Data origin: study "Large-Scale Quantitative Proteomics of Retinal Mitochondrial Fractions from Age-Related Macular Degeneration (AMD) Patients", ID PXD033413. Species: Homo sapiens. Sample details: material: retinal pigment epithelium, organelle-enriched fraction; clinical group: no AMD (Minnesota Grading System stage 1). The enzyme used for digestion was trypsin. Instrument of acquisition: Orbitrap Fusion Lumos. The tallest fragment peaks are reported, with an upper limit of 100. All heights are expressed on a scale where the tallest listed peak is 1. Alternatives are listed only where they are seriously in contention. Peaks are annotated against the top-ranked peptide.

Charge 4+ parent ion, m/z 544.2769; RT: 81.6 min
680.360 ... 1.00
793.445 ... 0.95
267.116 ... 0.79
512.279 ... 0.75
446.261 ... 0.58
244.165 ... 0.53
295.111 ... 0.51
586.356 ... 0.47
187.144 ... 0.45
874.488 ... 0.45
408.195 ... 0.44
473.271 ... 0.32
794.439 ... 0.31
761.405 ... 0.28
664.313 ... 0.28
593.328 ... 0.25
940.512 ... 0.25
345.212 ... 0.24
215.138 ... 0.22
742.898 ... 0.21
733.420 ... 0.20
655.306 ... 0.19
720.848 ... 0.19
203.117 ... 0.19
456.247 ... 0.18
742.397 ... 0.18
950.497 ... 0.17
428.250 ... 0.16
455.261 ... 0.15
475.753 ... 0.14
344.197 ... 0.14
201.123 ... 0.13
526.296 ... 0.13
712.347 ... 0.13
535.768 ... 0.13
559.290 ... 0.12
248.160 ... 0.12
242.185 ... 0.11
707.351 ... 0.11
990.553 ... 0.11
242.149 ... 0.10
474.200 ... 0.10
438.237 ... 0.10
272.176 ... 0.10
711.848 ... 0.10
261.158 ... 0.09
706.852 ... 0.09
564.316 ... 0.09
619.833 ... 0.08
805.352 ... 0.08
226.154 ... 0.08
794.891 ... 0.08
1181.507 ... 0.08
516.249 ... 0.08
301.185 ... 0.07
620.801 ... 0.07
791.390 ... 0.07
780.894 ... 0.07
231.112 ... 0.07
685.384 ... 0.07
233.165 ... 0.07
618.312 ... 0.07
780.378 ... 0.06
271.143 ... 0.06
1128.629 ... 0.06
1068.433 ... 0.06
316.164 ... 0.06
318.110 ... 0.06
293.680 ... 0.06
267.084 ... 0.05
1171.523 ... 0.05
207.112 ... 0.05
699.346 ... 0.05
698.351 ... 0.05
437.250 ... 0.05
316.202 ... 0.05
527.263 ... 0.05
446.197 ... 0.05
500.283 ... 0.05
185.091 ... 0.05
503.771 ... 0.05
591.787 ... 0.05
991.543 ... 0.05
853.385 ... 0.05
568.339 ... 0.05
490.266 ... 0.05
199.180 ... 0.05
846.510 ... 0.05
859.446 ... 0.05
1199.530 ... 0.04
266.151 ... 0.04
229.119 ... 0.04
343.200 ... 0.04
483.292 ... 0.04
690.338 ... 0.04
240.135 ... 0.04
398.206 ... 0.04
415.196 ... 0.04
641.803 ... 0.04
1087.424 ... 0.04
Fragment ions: y(2)-18 = 226.154, b(2) = 242.185, y(2) = 244.165, b(5)-18^2 = 271.143, y(5)^2 = 293.680, internal-GEM = 318.110, y(3) = 345.212, b(4) = 428.250, y(4)-18 = 455.261, y(4)-17 = 456.247, y(4) = 473.271, internal-FLQT = 490.266, b(5) = 559.290, y(10)^2 = 564.316, y(5)-18 = 568.339, y(5) = 586.356, y(11)-17^2 = 619.833, b(11)^2 = 620.801, b(12)-18^2 = 655.306, b(12)^2 = 664.313, b(6) = 690.338, b(13)-18^2 = 711.848, b(13)-17^2 = 712.347, b(13)^2 = 720.848, y(6) = 733.420, y(13)^2 = 742.397, y(13)^2 M+1 = 742.898, b(7) = 805.352, y(7) = 846.510, y(9) = 990.553
Proposed peptides:
1. LKGEMMDLQHGSLFLQTPK isolated at M+1 [80%]
2. LKGEMMDLQ(deam)HGSLFLQTPK [10%]
Protein: L-lactate dehydrogenase B chain (LDHB, P07195)
Precursor neutral mass: 2173.078 Da (M+1 peak)